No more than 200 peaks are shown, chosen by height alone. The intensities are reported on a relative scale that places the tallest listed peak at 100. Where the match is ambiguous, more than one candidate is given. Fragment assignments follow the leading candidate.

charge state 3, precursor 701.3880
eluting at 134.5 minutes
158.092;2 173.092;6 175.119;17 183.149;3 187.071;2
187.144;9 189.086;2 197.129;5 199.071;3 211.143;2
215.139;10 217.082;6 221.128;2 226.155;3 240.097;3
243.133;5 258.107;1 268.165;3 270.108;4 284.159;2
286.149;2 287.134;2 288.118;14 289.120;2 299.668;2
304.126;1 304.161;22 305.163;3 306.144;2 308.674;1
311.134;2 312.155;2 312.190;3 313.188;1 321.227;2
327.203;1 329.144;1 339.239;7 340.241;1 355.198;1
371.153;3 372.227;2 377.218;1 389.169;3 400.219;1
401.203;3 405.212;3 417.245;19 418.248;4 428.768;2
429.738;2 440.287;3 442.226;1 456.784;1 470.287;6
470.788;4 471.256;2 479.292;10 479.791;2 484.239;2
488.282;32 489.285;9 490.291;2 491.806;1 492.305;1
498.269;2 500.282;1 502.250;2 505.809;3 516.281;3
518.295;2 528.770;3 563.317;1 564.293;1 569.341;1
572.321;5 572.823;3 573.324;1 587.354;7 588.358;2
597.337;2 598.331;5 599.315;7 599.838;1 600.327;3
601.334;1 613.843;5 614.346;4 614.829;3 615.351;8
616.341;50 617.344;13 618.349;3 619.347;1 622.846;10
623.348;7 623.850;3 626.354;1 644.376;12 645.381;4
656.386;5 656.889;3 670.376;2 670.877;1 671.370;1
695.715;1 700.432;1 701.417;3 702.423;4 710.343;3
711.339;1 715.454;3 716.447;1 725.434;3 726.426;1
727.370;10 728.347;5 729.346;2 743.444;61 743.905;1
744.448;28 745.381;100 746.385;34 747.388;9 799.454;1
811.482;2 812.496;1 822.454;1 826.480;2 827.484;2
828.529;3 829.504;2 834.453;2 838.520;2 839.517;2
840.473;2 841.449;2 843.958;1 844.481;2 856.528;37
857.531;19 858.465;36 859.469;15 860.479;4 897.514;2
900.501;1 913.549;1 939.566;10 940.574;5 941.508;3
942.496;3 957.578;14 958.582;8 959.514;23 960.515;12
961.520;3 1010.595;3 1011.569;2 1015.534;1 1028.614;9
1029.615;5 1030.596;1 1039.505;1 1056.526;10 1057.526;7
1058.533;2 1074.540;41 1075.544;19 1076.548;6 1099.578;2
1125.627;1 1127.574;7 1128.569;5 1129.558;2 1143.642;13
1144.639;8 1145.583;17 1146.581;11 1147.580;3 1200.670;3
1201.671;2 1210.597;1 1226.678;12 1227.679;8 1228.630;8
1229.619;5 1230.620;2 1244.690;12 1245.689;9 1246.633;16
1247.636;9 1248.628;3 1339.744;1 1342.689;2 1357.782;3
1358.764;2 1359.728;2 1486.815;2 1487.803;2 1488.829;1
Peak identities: 175.119 (y1), 304.161 (y2), 417.245 (y3), 488.282 (y4), 616.341 (y5), 308.674 (y5(2+)), 745.381 (y6), 858.465 (y7), 429.738 (y7(2+)), 959.514 (y8), 1074.540 (y9), 1145.583 (y10), 1246.633 (y11), 226.155 (b2), 339.239 (b3), 440.287 (b4), 587.354 (b5), 644.376 (b6), 743.444 (b7), 372.227 (b7(2+)), 856.528 (b8), 428.768 (b8(2+)), 957.578 (b9), 479.292 (b9(2+)), 1028.614 (b10), 1143.642 (b11), 572.321 (b11(2+)), 1244.690 (b12), 622.846 (b12(2+)), 1357.782 (b13), 1486.815 (b14), 743.905 (b14(2+)), 158.092 (y1-17), 286.149 (y2-18), 287.134 (y2-17), 400.219 (y3-17), 471.256 (y4-17), 598.331 (y5-18), 599.315 (y5-17), 299.668 (y5-18(2+)), 727.370 (y6-18), 841.449 (y7-17), 941.508 (y8-18), 942.496 (y8-17), 1056.526 (y9-18), 528.770 (y9-18(2+)), 1127.574 (y10-18), 564.293 (y10-18(2+)), 1342.689 (y12-17), 321.227 (b3-18), 569.341 (b5-18), 725.434 (b7-18), 838.520 (b8-18), 939.566 (b9-18), 470.287 (b9-18(2+)), 1010.595 (b10-18), 505.809 (b10-18(2+)), 1125.627 (b11-18), 563.317 (b11-18(2+)), 1226.678 (b12-18), 613.843 (b12-18(2+)), 834.453 (b16-18(2+)), 715.454 (a7), 828.529 (a8), 695.715 (p-17(3+)), 173.092 (internal TA), 183.149 (internal PI-28), 187.071 (internal AD), 187.144 (internal IT-28), 189.086 (internal DT-28), 197.129 (internal IT-18), 199.071 (internal DT-18), 211.143 (internal PI), 215.139 (internal IT), 217.082 (internal DT), 240.097 (internal EQ-18), 243.133 (internal LE), 258.107 (internal EQ), 270.108 (internal TAD-18), 288.118 (internal TAD), 306.144 (internal TFG), 311.134 (internal EQA-18), 312.190 (internal PIT), 313.188 (internal QAI), 329.144 (internal EQA), 389.169 (internal TADT), 401.203 (internal ITAD), 405.212 (internal TFGV), 442.226 (internal LEQA), 516.281 (internal PITFG), 615.351 (internal PITFGV), 289.120 (internal TAD M+1), 305.163 (y2 M+1), 340.241 (b3 M+1), 418.248 (y3 M+1), 470.788 (b9-18(2+) M+1), 479.791 (b9(2+) M+1), 489.285 (y4 M+1), 490.291 (y4 M+2), 572.823 (b11(2+) M+1), 573.324 (b11(2+) M+2), 588.358 (b5 M+1), 614.346 (b12-18(2+) M+1), 617.344 (y5 M+1), 618.349 (y5 M+2), 619.347 (y5 M+3), 623.348 (b12(2+) M+1), 623.850 (b12(2+) M+2), 645.381 (b6 M+1), 744.448 (b7 M+1), 746.385 (y6 M+1), 747.388 (y6 M+2), 839.517 (b8-18 M+1), 857.531 (b8 M+1), 859.469 (y7 M+1), 860.479 (y7 M+2), 940.574 (b9-18 M+1), 958.582 (b9 M+1), 960.515 (y8 M+1), 961.520 (y8 M+2), 1029.615 (b10 M+1), 1057.526 (y9-18 M+1), 1058.533 (y9-18 M+2), 1075.544 (y9 M+1), 1076.548 (y9 M+2), 1128.569 (y10-18 M+1), 1144.639 (b11 M+1), 1146.581 (y10 M+1), 1147.580 (y10 M+2), 1227.679 (b12-18 M+1), 1245.689 (b12 M+1), 1247.636 (y11 M+1)
Peptide matches: {"KPITFGVITADTLEQAIER": "confident"}
Chemical formula: C94H156N24O30 | Theoretical neutral mass: 2101.1419 Da | Precursor error: +0.1 ppm | Bonds covered: 17 of 18 | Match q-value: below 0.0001 | Species: Aquifex aeolicus | Observed mass: 2101.142 Da

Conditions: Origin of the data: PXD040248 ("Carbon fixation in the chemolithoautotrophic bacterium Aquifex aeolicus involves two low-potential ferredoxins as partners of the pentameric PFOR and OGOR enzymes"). In terms of species, the sample is from Aquifex aeolicus. Recorded for this sample: strain: VF5; material: cells; medium: SME mineral medium with thiosulfate under H2/CO2; time: late exponential phase; extract: total protein extract (5% SDS), S-Trap digestion. Digestion protease: trypsin. Tandem mass spectra were obtained on Q Exactive by means of HCD fragmentation.